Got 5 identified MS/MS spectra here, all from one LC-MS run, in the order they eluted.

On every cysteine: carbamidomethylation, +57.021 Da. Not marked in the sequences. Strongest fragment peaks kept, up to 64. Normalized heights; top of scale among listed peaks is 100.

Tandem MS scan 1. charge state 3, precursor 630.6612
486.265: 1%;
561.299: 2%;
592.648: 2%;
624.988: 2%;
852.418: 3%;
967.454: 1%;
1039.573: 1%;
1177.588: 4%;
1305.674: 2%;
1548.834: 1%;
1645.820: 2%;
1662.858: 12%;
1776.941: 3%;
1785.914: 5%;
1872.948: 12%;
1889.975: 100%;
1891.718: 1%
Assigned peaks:
m/z 561.299: y4
m/z 852.418: y6 +YQ
m/z 967.454: y7 +D
m/z 1177.588: y9 +PI
m/z 1305.674: y10 +K
m/z 1662.858: y13 +DNK
m/z 592.648: y14(3+) +I
m/z 1645.820: y13-17
m/z 624.988: parent-17(3+)
m/z 1889.975: parent
Best hit: NIDNKKPIDYQEKER [fairly confident]

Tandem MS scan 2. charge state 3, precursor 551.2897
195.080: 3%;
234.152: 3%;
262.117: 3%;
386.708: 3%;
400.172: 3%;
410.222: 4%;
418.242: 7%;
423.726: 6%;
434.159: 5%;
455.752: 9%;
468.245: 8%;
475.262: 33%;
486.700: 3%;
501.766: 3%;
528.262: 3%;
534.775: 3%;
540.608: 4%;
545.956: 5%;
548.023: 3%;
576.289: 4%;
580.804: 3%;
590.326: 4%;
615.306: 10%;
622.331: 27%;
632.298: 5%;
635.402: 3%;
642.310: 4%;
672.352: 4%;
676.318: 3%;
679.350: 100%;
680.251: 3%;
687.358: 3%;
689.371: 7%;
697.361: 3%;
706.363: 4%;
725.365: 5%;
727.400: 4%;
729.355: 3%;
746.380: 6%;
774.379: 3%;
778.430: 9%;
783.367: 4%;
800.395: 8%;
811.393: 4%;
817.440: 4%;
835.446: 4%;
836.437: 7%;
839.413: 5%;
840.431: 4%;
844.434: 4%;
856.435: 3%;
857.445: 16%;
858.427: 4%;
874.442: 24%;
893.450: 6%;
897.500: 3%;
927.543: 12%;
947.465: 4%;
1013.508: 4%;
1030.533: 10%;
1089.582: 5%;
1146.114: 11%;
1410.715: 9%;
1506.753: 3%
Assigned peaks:
m/z 418.242: y4
m/z 475.262: y5 +G
m/z 622.331: y6 +F
m/z 679.350: y7 +G
m/z 778.430: y8 +V
m/z 835.446: y9 +G
m/z 1410.715: y14
m/z 689.371: b6
m/z 874.442: b8 +QG
m/z 1030.533: b10 +VG
m/z 817.440: y9-18
m/z 501.766: y11-18(2+)
m/z 468.245: b4-17
m/z 800.395: b7-17
m/z 856.435: b8-18
m/z 1013.508: b10-17
m/z 262.117: internal GFG
Best hit: QLKDFGQGVGFGTAAR [confident]

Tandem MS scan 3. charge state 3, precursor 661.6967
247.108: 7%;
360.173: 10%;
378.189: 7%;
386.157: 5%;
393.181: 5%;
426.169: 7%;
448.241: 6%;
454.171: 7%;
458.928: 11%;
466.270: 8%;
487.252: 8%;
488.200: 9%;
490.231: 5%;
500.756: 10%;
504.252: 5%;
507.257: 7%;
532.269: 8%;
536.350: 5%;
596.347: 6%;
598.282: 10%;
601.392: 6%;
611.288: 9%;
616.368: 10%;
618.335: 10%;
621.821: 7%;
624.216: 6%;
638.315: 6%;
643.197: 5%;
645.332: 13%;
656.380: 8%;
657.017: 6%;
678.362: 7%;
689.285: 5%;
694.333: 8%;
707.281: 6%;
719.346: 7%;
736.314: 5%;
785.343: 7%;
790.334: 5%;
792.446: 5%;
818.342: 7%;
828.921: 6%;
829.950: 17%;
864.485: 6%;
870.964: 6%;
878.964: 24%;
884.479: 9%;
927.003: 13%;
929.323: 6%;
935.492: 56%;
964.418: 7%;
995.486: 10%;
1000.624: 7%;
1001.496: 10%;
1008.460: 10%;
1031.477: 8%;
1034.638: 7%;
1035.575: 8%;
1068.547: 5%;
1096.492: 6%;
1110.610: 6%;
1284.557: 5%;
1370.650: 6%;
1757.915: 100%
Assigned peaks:
m/z 536.350: y4
m/z 1034.638: y8
m/z 878.964: y14(2+)
m/z 935.492: y15(2+) +L
Best hit: LLTAEEYEKEIQLYLK [fairly confident]

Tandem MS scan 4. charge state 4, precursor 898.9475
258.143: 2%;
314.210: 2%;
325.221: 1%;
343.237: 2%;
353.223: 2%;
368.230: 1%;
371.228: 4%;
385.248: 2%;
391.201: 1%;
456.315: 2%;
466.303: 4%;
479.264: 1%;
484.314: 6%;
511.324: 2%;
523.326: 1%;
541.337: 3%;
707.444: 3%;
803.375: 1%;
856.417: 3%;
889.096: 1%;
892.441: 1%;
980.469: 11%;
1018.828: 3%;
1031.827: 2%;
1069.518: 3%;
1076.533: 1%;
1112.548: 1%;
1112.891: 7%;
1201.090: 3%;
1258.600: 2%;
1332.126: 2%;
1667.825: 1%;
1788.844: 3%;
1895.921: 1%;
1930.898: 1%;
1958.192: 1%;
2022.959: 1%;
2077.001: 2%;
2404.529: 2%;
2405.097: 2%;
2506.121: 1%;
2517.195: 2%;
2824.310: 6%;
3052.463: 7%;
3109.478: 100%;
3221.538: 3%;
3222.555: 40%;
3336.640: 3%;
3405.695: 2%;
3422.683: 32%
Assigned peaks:
m/z 391.201: y3 +SER
m/z 1667.825: y14
m/z 1895.921: y16 +ID
m/z 1201.090: y20(2+)
m/z 980.469: y24(3+)
m/z 3052.463: y25 +I
m/z 3109.478: y26 +G
m/z 3222.555: y27 +I
m/z 1112.548: y28(3+) +L
m/z 3422.683: y29 +S
m/z 258.143: b3 +AVS
m/z 371.228: b4 +L
m/z 484.314: b5 +I
m/z 541.337: b6 +G
m/z 3405.695: y29-17
m/z 353.223: b4-18
m/z 466.303: b5-18
m/z 523.326: b6-18
m/z 1076.533: b19-17(2+)
m/z 343.237: a4
m/z 314.210: internal SLI
Best hit: AVSLIGINYFNYDQVIDKDKDNFTDVTLSER [fairly confident]

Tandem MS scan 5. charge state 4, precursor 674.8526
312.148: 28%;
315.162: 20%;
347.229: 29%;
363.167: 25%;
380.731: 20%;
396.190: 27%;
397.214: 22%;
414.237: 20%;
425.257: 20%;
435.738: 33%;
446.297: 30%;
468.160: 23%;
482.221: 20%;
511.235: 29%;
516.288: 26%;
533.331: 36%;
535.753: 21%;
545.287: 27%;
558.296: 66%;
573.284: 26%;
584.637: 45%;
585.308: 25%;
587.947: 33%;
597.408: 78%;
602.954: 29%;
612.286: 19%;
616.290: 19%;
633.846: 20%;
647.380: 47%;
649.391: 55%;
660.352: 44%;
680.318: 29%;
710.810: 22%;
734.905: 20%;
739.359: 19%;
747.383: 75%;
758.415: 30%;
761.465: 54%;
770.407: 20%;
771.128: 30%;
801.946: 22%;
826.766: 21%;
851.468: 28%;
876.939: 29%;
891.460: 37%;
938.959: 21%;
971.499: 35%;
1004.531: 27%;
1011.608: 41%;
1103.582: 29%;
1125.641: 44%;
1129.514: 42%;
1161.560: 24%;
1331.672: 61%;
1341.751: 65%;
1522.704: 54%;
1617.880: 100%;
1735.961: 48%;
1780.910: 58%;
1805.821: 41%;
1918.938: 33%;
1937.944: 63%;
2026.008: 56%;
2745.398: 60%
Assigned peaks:
m/z 347.229: y3 +LSK
m/z 446.297: y4 +V
m/z 533.331: y5 +S
m/z 647.380: y6 +N
m/z 380.731: y7(2+) +L
m/z 1103.582: y10 +DDI
m/z 1617.880: y15
m/z 1780.910: y16 +Y
m/z 2026.008: y19 +SGT
m/z 558.296: b5
m/z 758.415: b7 +IS
m/z 1004.531: y19-18(2+)
m/z 1805.821: b17-18
m/z 1918.938: b18-18
m/z 414.237: internal LNSV
Best hit: SNKDLISGTYSDAKIDDILNSVLSK [fairly confident]

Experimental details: The biological material was derived from Flavobacterium johnsoniae. Digestion was done with trypsin. Instrument used: timsTOF Pro.